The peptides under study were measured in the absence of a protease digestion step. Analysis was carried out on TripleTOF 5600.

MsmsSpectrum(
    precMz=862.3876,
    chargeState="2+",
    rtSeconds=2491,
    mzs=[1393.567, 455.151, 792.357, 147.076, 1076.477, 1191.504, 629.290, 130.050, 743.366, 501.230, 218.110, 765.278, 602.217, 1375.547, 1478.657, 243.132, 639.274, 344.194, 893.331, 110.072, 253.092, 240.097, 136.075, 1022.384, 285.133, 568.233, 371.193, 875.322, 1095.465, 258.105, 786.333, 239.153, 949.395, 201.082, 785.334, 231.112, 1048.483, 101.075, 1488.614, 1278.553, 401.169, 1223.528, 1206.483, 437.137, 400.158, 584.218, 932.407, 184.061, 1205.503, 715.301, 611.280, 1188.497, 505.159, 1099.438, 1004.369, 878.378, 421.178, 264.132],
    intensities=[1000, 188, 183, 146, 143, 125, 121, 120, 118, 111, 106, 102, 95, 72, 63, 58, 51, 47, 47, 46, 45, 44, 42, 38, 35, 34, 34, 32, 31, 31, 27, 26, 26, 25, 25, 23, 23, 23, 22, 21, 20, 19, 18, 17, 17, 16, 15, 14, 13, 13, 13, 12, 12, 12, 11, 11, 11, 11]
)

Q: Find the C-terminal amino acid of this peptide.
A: Q = glutamine.

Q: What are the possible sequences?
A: [-17.0265]-QFLEQYFHDSDLAQ, 99%

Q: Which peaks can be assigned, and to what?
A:
  1393.57 b11
  455.15 int(HDSD)
  792.36 b6
  147.08 y1
  1076.48 b8
  1191.50 b9
  629.29 b5
  130.05 y1-NH3
  501.23 b4
  218.11 y2
  1375.55 b11-H2O
  243.13 int(LE)
  344.19 a3
  110.07 imm. H
  253.09 int(HD)
  240.10 int(EQ-H2O)
  136.08 imm. Y
  285.13 int(FH)
  371.19 int(LEQ)
  1095.47 y9
  258.11 int(EQ)
  785.33 y7
  231.11 a2
  1048.48 a8
  1488.61 b12-H2O
  1278.55 b10
  1223.53 y10
  1206.48 y10-NH3
  400.16 int(FHD)
  932.41 y8
  1205.50 y10-H2O
  611.28 b5-H2O

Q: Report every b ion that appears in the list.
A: b4, b5, b6, b8, b9, b10 and b11.

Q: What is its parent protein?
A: Tripeptidyl-peptidase 1 (TPP1, O14773), residues 229 to 242.

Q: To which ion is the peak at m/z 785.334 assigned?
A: m/z 785.334 = y7; the last 7 residues (HDSDLAQ), charge 1+.